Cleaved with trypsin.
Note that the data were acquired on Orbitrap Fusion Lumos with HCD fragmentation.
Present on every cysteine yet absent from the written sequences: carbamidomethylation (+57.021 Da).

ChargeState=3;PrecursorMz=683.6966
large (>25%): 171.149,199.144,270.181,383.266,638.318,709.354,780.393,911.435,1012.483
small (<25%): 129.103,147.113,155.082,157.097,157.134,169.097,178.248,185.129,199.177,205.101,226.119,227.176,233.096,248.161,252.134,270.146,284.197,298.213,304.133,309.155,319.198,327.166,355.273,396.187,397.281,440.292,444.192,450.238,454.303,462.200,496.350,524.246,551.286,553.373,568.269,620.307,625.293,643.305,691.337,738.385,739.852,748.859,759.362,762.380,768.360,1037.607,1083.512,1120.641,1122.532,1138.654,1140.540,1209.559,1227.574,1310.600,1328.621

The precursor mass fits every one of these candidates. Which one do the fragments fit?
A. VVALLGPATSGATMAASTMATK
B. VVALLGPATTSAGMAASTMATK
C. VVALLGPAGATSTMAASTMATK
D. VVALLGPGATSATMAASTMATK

Pick A, VVALLGPATSGATMAASTMATK.

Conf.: confident, 99%
Fragment annotation:
ion	m/z
y1	147.113
y2	248.161
y3	319.198
y4	450.238
y5	551.286
y6	638.318
y7	709.354
y8	780.393
y9	911.435
y10	1012.483
y11	1083.512
y12	1140.540
y13	1227.574
y14	1328.621
y16²⁺	748.859
b2	199.144
b3	270.181
b4	383.266
b5	496.350
b6	553.373
b12	1037.607
b13	1138.654
y1-H2O	129.103
y6-H2O	620.307
y8-H2O	762.380
y12-H2O	1122.532
y13-H2O	1209.559
y14-H2O	1310.600
y16-H2O²⁺	739.852
y17-H2O²⁺	768.360
b13-H2O	1120.641
a2	171.149
a4	355.273
internal GP	155.082
internal AL-CO	157.134
internal PA	169.097
internal AL	185.129
internal TM-CO	205.101
internal GPA	226.119
internal LL	227.176
internal TM	233.096
internal PAT-H2O	252.134
internal PAT	270.146
internal VAL	284.197
internal ALL	298.213
internal ATM	304.133
internal GPAT	327.166
internal VALL	397.281